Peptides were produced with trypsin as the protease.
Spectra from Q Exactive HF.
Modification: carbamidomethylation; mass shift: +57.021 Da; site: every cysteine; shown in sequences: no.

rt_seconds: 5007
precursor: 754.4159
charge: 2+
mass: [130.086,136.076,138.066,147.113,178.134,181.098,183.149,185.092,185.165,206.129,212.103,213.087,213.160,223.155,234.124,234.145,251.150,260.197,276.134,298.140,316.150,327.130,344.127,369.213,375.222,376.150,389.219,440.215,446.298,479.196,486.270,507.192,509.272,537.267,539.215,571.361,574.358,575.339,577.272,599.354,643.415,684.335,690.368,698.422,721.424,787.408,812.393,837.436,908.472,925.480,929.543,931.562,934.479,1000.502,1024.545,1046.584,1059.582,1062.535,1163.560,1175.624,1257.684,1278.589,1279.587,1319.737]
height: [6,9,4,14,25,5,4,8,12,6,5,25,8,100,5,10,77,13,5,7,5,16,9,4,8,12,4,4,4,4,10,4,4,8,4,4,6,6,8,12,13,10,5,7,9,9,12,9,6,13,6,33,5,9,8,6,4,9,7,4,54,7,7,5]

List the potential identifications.
HLPNDPLFQLVSK
Est. probability: 0.99

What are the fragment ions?
130.086 → y1-NH3
147.113 → y1
185.092 → DP-CO internal
185.165 → LV-CO internal
212.103 → PN internal
213.087 → DP internal
213.160 → LV internal
223.155 → a2
234.145 → y2
251.150 → b2
276.134 → FQ internal
327.130 → PND internal
389.219 → LFQ internal
440.215 → LPND internal
446.298 → y4
486.270 → PLFQ internal
537.267 → PNDPL internal
574.358 → y5
577.272 → b5
599.354 → PLFQL internal
684.335 → PNDPLF internal
698.422 → PLFQLV internal
721.424 → y6
787.408 → b7
931.562 → y8
934.479 → b8
1046.584 → y9
1062.535 → b9
1175.624 → b10
1257.684 → y11
Further peaks fit a co-eluting peptide: MPDYYFDTVDLK/2 at m/z 753.84, with y2 260.197, b3 344.127, y3 375.222, b4 507.192, y5 575.339, y6 690.368, y7 837.436, y8 1000.502, y9 1163.560, y10 1278.589